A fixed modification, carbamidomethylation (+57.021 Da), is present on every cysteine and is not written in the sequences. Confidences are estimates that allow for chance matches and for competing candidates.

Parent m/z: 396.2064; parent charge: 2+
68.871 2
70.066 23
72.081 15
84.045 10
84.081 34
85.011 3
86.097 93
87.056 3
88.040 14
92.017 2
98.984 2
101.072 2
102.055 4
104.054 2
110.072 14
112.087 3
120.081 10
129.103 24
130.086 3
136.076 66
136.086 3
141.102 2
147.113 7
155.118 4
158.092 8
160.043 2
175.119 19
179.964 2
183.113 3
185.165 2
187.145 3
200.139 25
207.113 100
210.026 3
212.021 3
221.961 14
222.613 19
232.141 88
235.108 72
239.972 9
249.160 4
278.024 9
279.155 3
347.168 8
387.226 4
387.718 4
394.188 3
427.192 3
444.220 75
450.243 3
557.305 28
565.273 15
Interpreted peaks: [(70.066, "P immonium"), (86.097, "L/I immonium"), (88.040, "D immonium"), (112.087, "R-NH3 immonium"), (136.076, "Y immonium"), (158.092, "y1-NH3"), (175.119, "y1"), (207.113, "a2"), (222.613, "y4(2+)"), (232.141, "y2"), (235.108, "b2"), (279.155, "y5(2+)"), (347.168, "y3"), (427.192, "y4-NH3"), (444.220, "y4"), (557.305, "y5")]
Best hit: AYLPDGR
How sure: firm, 98%
PTMs: none; Calculated mass: 790.3974 Da; Precursor mass error: +1.1 ppm; Explained intensity: 71%; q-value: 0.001; Species: Pseudomonas aeruginosa

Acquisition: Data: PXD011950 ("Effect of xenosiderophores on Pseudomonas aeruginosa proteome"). Sample from Pseudomonas aeruginosa PAO1. The study asks how Pseudomonas aeruginosa changes its proteome when it senses siderophores made by other microbes (xenosiderophores). PAO1 was grown under iron starvation with or without different xenosiderophores, and cell lysates were analysed by shotgun proteomics in biological triplicates. Protein digestion was performed with trypsin. MS instrument: Q Exactive.